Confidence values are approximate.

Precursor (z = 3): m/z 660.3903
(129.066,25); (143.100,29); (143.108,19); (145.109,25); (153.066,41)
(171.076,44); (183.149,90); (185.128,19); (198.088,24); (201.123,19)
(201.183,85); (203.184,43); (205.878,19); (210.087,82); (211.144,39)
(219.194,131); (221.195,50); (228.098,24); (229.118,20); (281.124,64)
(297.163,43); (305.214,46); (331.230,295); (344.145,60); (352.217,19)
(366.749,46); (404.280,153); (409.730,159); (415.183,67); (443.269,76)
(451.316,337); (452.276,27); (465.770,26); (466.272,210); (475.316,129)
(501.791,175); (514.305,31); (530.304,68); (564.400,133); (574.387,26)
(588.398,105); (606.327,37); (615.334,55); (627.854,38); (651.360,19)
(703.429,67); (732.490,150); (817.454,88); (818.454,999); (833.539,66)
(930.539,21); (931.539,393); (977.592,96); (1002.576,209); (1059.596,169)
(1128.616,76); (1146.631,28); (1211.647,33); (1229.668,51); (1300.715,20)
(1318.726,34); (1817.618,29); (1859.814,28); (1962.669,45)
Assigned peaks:
int AG 129.066
int PL-CO 183.149
int AL 185.128
int LD-CO 201.123
int PL 211.144
int LD 229.118
tag ion 305.214
y3++ 331.230
int LDD 344.145
y4++ 366.749
b1 404.280
int ALDD 415.183
y1 451.316
y6-NH3++ 452.276
b2 475.316
y2 564.400
b3 588.398
b4 703.429
y4 732.490
b5 818.454
y5 833.539
b6 931.539
y7 977.592
b7 1002.576
b8 1059.596
b9-H2O 1128.616
b9 1146.631
b10-H2O 1229.668
Candidate sequences:
1. [iTRAQ8plex]-VALDDLAGSTAPLK[iTRAQ8plex]: confident
Modified residues: an iTRAQ 8-plex tag on the N-terminus and an iTRAQ 8-plex tag on K14; Molecular formula: C74[13C]14H151N21[15N]2O27; Mass error: -3.5 ppm; Cleavages seen: 13 of 13; Neutral mass: 1978.149 Da

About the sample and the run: Sample species: Phaeodactylum tricornutum. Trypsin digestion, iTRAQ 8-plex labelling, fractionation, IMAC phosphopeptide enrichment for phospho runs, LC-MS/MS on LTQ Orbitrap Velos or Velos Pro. Sample conditions: material: cells; fraction: fraction 2. Spectrometer: LTQ Orbitrap Velos.